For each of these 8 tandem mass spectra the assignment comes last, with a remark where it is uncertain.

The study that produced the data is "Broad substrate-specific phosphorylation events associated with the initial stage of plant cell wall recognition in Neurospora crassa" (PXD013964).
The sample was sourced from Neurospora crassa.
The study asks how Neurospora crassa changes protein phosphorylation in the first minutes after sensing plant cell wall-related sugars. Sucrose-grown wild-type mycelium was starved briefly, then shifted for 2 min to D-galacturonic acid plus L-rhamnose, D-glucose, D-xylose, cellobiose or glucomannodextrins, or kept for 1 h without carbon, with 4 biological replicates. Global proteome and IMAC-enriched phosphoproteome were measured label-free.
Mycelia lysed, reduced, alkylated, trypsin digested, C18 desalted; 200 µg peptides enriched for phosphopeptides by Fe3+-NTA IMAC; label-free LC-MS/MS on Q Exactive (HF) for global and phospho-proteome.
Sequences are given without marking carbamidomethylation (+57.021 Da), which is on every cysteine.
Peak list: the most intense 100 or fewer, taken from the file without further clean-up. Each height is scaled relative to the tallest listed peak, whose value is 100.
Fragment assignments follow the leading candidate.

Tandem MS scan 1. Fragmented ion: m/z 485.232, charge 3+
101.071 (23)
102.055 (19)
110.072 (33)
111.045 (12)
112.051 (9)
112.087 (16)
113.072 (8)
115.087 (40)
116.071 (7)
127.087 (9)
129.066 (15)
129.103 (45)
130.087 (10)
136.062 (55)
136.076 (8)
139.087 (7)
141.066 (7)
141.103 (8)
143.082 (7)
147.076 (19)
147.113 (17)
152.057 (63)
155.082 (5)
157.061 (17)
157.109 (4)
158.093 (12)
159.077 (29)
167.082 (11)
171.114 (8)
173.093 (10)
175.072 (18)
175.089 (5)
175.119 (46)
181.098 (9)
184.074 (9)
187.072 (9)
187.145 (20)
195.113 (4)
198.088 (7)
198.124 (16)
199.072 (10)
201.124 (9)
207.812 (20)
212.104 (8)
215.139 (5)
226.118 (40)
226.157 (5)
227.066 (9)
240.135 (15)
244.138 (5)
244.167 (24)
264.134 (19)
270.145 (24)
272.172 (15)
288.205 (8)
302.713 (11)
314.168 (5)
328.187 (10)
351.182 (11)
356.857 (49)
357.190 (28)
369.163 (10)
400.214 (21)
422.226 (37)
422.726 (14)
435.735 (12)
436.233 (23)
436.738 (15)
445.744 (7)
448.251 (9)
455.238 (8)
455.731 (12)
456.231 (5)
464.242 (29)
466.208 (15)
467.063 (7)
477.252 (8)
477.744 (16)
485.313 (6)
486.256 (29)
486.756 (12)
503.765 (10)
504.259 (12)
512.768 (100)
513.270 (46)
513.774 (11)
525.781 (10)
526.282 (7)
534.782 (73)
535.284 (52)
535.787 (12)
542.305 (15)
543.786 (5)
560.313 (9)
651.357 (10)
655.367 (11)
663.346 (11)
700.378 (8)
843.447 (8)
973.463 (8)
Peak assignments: y10-H3PO4++ at 534.782, y10-H3PO4++ iso1 at 535.284, y1 at 175.119, y8-H3PO4++ at 422.226, b3-H2O at 270.145, imm. Q at 101.071, a2 at 147.076, b2 at 175.072, b2-H2O at 157.061, imm. R-NH3 at 112.087, y8-H3PO4++ iso1 at 422.726, y1-NH3 at 158.093, y10-H3PO4++ iso2 at 535.787, y6-H3PO4 at 655.367, y6-H3PO4++ at 328.187, y3-H3PO4++ at 173.093, y8-H3PO4 at 843.447, y2-H3PO4 at 244.138, y1-H2O at 157.109
Leading candidate: SSLPQSTPGRTS[+79.9663]R
Estimated confidence: 70%
Lower-ranked matches: SSLPQSTPGRT[+79.9663]SR (prob. 15%); SSLPQST[+79.9663]PGRTSR (prob. 10%)
The site of the modification is ambiguous.

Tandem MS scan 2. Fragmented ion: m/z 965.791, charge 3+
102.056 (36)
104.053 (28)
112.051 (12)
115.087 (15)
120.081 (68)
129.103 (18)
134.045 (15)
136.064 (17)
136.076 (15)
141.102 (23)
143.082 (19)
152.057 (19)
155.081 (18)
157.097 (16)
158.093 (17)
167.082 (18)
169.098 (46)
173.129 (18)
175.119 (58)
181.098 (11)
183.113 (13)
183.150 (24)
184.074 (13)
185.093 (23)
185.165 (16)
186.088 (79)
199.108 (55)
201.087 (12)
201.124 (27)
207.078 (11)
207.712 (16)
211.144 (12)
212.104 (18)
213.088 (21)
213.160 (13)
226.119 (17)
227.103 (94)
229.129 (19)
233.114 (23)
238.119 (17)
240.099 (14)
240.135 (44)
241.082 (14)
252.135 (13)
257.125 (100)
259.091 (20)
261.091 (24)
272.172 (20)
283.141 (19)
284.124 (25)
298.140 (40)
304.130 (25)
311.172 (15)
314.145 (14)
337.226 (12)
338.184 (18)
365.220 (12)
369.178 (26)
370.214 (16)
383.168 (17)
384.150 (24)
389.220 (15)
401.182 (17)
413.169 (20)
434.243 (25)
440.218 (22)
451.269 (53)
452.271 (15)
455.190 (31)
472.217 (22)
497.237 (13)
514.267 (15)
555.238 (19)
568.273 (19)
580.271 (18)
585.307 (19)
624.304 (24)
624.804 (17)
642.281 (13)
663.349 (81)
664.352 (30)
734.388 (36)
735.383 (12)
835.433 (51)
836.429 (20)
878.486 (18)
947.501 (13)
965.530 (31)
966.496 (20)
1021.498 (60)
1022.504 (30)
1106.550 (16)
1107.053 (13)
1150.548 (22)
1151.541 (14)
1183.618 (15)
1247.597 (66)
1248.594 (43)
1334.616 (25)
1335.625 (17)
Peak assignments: nothing assigned
Leading candidate: no peptide assigned

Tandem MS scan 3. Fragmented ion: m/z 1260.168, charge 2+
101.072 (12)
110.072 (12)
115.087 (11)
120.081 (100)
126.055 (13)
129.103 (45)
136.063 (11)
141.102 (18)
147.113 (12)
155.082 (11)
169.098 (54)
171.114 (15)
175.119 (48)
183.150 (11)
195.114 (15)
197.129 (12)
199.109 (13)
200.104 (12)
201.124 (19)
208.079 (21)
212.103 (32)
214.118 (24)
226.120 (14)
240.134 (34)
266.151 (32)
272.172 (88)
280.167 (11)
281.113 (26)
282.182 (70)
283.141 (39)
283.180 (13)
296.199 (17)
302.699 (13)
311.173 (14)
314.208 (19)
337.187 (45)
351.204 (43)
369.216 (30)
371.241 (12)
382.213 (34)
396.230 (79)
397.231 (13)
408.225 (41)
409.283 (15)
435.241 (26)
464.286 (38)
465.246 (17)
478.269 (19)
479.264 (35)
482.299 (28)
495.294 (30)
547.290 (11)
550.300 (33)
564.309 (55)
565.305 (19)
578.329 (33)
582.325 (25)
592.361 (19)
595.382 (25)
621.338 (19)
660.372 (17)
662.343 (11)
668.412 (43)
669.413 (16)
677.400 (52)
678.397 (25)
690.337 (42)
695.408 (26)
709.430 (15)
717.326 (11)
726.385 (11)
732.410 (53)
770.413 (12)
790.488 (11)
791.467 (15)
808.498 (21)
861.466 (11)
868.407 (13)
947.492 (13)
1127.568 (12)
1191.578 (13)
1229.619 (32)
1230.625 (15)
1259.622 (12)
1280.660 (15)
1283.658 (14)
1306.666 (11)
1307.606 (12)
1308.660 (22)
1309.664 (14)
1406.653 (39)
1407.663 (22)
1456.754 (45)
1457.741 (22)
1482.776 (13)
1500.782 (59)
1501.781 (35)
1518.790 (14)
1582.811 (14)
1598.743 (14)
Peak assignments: y2 at 272.172, int(NPAL) at 396.230, int(PAL) at 282.182, y15-H3PO4 at 1500.782, b6-H2O at 564.309, b7-H2O at 677.400, y1 at 175.119, int(NPA) at 283.141, y15-H3PO4 iso1 at 1501.781, b4 at 382.213, int(PGG) at 212.103, int(PALS) at 369.216, b5 at 495.294, int(PALSI) at 482.299, b7 at 695.408, int(PALSII) at 595.382, b7-H2O iso1 at 678.397, b6 at 582.325, b2 at 214.118, b8 at 808.498, b5-NH3 at 478.269, b6-NH3 at 565.305, int(LSI) at 314.208, int(LSI-H2O) at 296.199, b8-NH3 at 791.467, y15 at 1598.743, b3 at 311.173, a3 at 283.180, int(NPAL) iso1 at 397.231, y7 at 868.407, y7-H3PO4 at 770.413, y12 at 1307.606, imm. Q at 101.072, b8-H2O at 790.488, y13-H3PO4 at 1306.666
Leading candidate: VNPALSIIIPPPPGGIDSQVTT[+79.9663]PR
Estimated confidence: 70%
Lower-ranked matches: VNPALSIIIPPPPGGIDSQVT[+79.9663]TPR (prob. 15%); VNPALSIIIPPPPGGIDS[+79.9663]QVTTPR (prob. 15%)
The site of the modification is ambiguous.

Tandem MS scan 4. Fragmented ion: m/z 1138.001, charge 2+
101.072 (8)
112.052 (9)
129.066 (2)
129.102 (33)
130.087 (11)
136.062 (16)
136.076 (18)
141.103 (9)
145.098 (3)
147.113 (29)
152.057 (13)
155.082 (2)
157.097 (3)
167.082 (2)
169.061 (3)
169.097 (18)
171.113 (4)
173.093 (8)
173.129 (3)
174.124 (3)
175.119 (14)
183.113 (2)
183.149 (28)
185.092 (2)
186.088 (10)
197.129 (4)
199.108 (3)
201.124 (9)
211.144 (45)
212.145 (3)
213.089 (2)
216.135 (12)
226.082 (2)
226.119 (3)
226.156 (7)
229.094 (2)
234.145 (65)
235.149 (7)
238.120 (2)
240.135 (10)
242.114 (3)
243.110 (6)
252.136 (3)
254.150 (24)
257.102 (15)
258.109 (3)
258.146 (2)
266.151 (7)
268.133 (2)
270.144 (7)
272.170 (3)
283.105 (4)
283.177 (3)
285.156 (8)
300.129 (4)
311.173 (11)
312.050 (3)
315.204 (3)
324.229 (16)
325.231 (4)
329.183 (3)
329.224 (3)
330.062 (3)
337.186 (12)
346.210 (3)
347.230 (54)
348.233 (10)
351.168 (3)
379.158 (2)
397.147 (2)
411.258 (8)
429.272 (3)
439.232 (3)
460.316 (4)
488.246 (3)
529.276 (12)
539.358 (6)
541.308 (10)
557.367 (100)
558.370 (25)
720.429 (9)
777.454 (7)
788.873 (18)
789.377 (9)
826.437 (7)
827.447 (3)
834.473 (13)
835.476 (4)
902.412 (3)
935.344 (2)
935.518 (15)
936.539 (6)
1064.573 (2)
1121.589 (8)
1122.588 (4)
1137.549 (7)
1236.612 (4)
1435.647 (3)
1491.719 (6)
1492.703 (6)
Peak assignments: nothing assigned
Leading candidate: no peptide assigned

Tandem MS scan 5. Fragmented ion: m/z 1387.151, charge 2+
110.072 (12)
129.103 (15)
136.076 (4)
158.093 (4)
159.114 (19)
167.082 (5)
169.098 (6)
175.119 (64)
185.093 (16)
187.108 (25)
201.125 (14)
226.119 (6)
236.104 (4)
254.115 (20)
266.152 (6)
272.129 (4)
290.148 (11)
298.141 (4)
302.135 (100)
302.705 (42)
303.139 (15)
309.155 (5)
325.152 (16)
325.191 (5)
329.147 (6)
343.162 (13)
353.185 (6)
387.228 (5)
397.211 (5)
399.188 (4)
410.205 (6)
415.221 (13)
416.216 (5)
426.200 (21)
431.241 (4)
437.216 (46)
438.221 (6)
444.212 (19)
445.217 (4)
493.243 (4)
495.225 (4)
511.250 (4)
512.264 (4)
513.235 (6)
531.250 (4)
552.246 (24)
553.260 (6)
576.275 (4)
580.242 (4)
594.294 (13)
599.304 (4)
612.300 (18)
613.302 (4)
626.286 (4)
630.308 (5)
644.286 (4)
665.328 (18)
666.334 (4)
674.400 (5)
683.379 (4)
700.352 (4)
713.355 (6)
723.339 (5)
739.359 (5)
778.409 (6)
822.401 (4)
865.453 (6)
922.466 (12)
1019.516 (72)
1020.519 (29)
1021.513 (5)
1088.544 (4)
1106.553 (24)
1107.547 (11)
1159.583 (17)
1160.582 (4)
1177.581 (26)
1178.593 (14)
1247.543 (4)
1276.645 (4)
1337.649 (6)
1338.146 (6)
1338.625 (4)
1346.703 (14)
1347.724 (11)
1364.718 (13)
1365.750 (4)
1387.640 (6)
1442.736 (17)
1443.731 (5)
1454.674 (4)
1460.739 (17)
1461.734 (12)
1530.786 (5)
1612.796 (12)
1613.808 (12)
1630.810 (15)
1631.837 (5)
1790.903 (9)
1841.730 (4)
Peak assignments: nothing assigned
Leading candidate: no peptide assigned

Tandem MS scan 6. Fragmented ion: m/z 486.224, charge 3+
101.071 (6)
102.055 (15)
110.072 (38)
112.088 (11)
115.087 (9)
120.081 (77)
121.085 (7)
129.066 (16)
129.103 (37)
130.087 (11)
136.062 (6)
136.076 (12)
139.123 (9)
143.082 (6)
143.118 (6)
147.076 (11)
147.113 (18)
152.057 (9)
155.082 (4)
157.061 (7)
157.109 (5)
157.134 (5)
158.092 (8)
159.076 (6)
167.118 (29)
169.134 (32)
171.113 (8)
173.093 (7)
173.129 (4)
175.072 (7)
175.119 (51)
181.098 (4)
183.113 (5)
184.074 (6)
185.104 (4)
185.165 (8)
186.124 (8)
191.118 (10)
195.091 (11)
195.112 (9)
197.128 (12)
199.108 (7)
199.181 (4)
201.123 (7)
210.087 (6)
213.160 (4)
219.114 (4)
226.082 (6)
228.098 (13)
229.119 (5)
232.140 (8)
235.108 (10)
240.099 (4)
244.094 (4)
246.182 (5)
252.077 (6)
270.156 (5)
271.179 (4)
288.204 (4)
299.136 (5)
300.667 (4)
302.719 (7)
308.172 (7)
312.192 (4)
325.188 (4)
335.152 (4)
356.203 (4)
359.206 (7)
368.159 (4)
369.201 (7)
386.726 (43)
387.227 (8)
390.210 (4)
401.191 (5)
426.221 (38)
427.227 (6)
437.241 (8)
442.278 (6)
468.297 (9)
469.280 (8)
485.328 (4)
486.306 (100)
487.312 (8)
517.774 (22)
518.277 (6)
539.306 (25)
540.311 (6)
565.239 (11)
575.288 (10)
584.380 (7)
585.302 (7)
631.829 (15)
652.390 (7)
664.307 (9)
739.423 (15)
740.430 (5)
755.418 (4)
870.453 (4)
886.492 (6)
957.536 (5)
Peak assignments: imm. F at 120.081, y1 at 175.119, imm. H at 110.072, y4 at 426.221, y5 at 539.306, y7 at 739.423, imm. R-NH3 at 112.088, a2 at 147.076, y1-NH3 at 158.092, y2 at 232.140, b2-H2O at 157.061, y3 at 369.201, y6 at 652.390, imm. F iso1 at 121.085, b2 at 175.072, int(LGH) at 308.172, y8 at 886.492, y4 iso1 at 427.227, y5 iso1 at 540.311, y7 iso1 at 740.430, y9 at 957.536, y5++ at 270.156, y1-H2O at 157.109, y3++ at 185.104, b3-H3PO4 at 244.094
Leading candidate: SSS[+79.9663]SAAFSLLGHGR
Estimated confidence: 40%
Lower-ranked matches: SS[+79.9663]SSAAFSLLGHGR (prob. 25%); SSSS[+79.9663]AAFSLLGHGR (prob. 20%); S[+79.9663]SSSAAFSLLGHGR (prob. 15%)
The site of the modification is ambiguous.

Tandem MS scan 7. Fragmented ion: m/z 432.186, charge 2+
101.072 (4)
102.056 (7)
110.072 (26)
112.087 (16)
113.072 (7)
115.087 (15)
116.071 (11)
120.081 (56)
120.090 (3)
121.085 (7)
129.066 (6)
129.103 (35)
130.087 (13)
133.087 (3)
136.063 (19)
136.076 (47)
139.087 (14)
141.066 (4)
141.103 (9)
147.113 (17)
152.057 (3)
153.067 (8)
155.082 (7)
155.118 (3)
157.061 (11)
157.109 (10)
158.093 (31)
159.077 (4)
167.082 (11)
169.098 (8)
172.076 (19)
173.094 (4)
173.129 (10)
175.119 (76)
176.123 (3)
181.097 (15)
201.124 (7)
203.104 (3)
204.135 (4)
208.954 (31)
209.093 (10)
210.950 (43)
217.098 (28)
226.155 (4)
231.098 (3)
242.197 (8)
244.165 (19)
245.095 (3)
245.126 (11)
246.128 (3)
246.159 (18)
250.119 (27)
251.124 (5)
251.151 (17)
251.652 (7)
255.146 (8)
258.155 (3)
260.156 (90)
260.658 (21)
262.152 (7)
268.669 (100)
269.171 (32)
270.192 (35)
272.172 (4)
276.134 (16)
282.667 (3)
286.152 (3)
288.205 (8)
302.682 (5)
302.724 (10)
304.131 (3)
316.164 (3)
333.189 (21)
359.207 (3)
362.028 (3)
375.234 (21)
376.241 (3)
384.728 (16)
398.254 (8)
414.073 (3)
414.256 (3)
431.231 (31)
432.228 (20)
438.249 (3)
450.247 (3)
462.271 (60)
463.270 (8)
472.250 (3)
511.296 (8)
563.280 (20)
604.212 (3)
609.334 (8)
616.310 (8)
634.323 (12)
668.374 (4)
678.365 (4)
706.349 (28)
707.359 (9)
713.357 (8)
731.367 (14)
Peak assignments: y1 at 175.119, y4 at 462.271, imm. F at 120.081, y2-H2O at 270.192, y1-NH3 at 158.093, y3 at 375.234, imm. R-NH3 at 112.087, b2-H3PO4 at 157.061, y1-H2O at 157.109, y2 at 288.205, y4 iso1 at 463.270, y5 at 609.334, imm. F iso1 at 121.085, y6-H3PO4 at 678.365, b3-H3PO4 at 304.131, y1 iso1 at 176.123, y3 iso1 at 376.241
Leading candidate: SS[+79.9663]FSSIR
Estimated confidence: 65%
Lower-ranked matches: S[+79.9663]SFSSIR (prob. 35%)
The site of the modification is ambiguous.

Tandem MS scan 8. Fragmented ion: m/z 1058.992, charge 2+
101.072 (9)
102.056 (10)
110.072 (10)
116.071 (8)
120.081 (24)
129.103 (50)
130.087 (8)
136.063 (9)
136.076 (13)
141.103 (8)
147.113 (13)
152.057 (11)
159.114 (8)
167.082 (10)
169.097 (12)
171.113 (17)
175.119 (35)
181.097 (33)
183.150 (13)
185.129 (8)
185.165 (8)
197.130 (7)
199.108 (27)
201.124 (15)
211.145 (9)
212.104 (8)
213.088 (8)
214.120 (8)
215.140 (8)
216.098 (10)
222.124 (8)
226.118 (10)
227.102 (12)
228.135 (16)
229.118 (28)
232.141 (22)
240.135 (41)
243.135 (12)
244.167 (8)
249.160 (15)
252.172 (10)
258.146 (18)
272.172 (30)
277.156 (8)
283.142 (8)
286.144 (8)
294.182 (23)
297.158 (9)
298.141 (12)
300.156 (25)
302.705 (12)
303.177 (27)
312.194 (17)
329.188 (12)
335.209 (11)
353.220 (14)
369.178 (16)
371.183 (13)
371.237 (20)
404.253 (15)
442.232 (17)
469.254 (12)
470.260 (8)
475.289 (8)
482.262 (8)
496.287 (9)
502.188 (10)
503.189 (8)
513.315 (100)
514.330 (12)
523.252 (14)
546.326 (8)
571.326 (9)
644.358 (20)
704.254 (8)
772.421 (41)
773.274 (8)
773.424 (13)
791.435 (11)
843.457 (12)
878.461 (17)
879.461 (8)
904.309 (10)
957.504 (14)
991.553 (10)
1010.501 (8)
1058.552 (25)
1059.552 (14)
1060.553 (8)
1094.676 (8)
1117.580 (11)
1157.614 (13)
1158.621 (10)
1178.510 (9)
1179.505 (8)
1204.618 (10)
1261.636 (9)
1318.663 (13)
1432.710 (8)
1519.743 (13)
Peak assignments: y5 at 513.315, b2-H2O at 240.135, y1 at 175.119, y3 at 303.177, imm. F at 120.081, y2 at 232.141, y6 at 644.358, b3 at 371.237, b2 at 258.146, y8 at 878.461, b3-H2O at 353.220, y14-H3PO4 at 1318.663, y16-H3PO4 at 1519.743, y11-H3PO4 at 1117.580, y7 at 791.435, a1 at 102.056, y9 at 991.553, y12-H3PO4 at 1204.618, y13-H3PO4 at 1261.636, y5-NH3 at 496.287, y8 iso1 at 879.461, b4-H2O at 482.262, y15-H3PO4 at 1432.710
Leading candidate: EKLESNGGSGS[+79.9663]LSFMPIAGR
Estimated confidence: 75%
Lower-ranked matches: EKLESNGGS[+79.9663]GSLSFMPIAGR (prob. 20%)
The site of the modification is ambiguous.